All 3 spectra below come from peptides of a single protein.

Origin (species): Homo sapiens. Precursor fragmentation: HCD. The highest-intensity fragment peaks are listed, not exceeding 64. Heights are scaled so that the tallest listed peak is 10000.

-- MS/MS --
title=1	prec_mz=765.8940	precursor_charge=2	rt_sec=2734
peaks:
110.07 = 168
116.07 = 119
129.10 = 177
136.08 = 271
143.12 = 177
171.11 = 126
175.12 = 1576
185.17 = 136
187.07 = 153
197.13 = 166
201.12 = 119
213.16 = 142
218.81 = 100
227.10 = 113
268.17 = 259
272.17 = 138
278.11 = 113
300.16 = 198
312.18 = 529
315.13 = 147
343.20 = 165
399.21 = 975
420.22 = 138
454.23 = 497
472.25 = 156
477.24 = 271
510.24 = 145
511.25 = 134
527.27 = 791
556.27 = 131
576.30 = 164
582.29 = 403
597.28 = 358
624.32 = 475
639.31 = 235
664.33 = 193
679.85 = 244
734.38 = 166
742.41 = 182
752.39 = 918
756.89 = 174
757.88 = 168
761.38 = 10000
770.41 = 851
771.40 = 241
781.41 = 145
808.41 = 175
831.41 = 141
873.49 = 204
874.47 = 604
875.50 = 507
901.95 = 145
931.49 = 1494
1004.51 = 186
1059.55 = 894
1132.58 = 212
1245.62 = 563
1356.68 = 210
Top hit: ATLGEQGLPHQSHR - very high
Ions assigned: 110.07: Imm-H, 143.12: int. LG-CO, 171.11: int. LG, 175.12: y1, 187.07: int. GE, 268.17: b3-H2O, 300.16: int. LGE, 312.18: y2, 315.13: int. GEQ, 343.20: b4, 399.21: y3, 454.23: b5-H2O, 472.25: b5, 510.24: y4-NH3, 527.27: y4, 582.29: b6-H2O, 639.31: b7-H2O, 664.33: y5, 679.85: y12^2+, 742.41: a8, 752.39: b8-H2O, 756.89: prec-H2O^2+, 761.38: y6, 770.41: b8, 874.47: y7, 931.49: y8, 1004.51: b10, 1059.55: y9, 1132.58: b11, 1245.62: y11, 1356.68: b13

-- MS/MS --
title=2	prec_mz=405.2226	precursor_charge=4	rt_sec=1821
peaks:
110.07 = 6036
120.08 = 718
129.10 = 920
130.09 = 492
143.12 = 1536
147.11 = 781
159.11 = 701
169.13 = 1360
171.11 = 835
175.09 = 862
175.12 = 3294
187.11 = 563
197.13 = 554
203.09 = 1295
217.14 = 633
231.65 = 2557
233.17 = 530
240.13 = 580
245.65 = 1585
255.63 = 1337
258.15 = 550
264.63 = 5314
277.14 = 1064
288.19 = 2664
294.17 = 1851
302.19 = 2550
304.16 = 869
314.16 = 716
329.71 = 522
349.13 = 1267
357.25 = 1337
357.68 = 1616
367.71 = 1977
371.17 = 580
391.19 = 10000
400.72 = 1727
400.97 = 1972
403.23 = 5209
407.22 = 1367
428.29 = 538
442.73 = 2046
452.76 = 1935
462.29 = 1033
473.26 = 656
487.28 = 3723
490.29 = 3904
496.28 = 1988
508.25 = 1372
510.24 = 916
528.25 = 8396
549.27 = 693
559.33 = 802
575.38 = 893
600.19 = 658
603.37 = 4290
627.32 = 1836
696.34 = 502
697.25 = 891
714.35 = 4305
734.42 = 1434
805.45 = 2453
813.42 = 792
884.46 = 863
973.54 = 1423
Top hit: HRPVLMAVSVHSER - very high
Ions assigned: 110.07: Imm-H, 143.12: int. AV-CO, 169.13: int. PV-CO, 171.11: int. AV, 175.09: int. MA-CO, 175.12: y1, 187.11: b3-H2O^2+, 197.13: int. PV, 203.09: int. MA, 240.13: int. AVS-H2O, 245.65: b4^2+, 255.63: y4-H2O^2+, 258.15: int. AVS, 264.63: y4^2+, 277.14: b2-NH3, 294.17: b2, 302.19: b5^2+, 304.16: y2, 314.16: y5^2+, 357.68: y6^2+, 367.71: b6^2+, 391.19: y3, 400.72: prec-H2O^4+, 400.97: prec-H2O^4+ iso1, 403.23: b7^2+, 407.22: y7^2+, 442.73: y8^2+, 452.76: b8^2+, 462.29: a4, 473.26: b4-NH3, 487.28: b9-H2O^2+, 490.29: b4, 496.28: b9^2+, 508.25: y9^2+, 510.24: y4-H2O, 528.25: y4, 575.38: a5, 603.37: b5, 627.32: y5, 696.34: y6-H2O, 714.35: y6, 734.42: b6, 805.45: b7, 813.42: y7, 884.46: y8, 973.54: b9-H2O

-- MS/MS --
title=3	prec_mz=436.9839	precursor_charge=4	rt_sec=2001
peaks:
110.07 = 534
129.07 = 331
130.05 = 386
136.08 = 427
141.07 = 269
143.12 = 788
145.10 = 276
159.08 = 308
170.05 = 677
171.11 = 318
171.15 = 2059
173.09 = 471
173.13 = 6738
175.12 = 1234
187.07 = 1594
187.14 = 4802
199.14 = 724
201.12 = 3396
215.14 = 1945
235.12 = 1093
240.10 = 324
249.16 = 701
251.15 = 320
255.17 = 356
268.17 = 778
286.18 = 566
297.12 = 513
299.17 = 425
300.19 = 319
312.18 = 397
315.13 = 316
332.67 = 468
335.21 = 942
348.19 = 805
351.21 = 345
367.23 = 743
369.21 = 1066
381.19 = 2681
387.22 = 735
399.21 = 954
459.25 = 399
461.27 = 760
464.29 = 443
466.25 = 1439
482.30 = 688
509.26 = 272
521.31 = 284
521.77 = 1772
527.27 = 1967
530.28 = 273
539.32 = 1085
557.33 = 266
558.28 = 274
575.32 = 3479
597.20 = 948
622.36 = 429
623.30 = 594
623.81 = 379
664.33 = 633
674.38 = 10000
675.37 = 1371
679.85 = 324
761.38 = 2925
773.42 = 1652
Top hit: TLATLGEQGLPHQSHR - very high
Ions assigned: 110.07: Imm-H, 175.12: y1, 187.14: a2, 215.14: b2, 268.17: b3-H2O, 286.18: b3, 297.12: int. GEQ-H2O, 299.17: int. QGL, 312.18: y2, 315.13: int. GEQ, 332.67: y5^2+, 369.21: b4-H2O, 381.19: y6^2+, 387.22: b4, 399.21: y3, 466.25: y8^2+, 482.30: b5-H2O, 509.26: y4-H2O, 521.77: y9-NH3^2+, 527.27: y4, 530.28: y9^2+, 539.32: b6-H2O, 557.33: b6, 664.33: y5, 679.85: y12^2+, 761.38: y6

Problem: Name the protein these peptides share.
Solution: Epithelial sodium channel subunit delta (SCNN1D, P51172).

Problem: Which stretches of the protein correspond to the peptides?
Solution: HRPVLMAVSVHSER (276-289), TLATLGEQGLPHQSHR (642-657), ATLGEQGLPHQSHR (644-657).

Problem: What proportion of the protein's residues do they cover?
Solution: Coverage by residue: 30 of 802 (4%).